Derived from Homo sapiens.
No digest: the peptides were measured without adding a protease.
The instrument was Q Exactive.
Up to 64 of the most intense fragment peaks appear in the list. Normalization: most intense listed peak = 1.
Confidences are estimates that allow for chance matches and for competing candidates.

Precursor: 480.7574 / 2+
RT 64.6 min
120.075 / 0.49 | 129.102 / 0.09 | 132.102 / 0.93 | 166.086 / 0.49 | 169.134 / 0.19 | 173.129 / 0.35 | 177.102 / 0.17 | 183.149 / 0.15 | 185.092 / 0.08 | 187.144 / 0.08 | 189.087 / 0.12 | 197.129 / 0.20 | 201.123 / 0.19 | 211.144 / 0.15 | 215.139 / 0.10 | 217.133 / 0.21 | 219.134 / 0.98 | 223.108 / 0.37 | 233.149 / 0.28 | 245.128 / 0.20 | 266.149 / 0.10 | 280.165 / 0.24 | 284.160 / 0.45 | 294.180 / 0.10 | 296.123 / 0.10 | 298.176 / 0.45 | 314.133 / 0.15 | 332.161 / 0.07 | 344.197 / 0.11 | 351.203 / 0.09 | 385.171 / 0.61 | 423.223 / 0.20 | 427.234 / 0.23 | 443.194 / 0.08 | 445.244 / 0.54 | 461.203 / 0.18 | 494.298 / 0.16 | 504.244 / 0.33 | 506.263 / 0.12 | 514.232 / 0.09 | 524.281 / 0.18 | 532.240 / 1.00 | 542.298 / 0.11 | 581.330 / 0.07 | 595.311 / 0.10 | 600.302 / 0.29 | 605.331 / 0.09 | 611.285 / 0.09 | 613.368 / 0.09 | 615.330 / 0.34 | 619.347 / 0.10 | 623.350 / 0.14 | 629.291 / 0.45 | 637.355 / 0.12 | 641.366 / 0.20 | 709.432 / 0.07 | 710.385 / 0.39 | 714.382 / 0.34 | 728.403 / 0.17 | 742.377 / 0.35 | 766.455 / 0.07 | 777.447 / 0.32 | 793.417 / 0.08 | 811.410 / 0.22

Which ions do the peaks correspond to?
{"y1": 132.10, "y2-H2O": 201.12, "a2": 217.13, "y2": 219.13, "b2": 245.13, "internal PIS-H2O": 280.17, "internal PSE-H2O": 296.12, "internal PIS": 298.18, "internal PSE": 314.13, "b3": 332.16, "internal PSEA": 385.17, "b4-H2O": 443.19, "b4": 461.20, "a5": 504.24, "b5-H2O": 514.23, "b5": 532.24, "internal PSEAPI": 595.31, "b6-H2O": 611.29, "b6": 629.29, "a7": 714.38, "b7": 742.38}

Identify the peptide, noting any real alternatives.
1) FPSEAPISL (confidence 0.98)
Apparently also in the isolation window: FPVTPVSTL (2+), giving y2 233.15, b3 344.20, b4 445.24, b5 542.30, b6 641.37, b7 728.40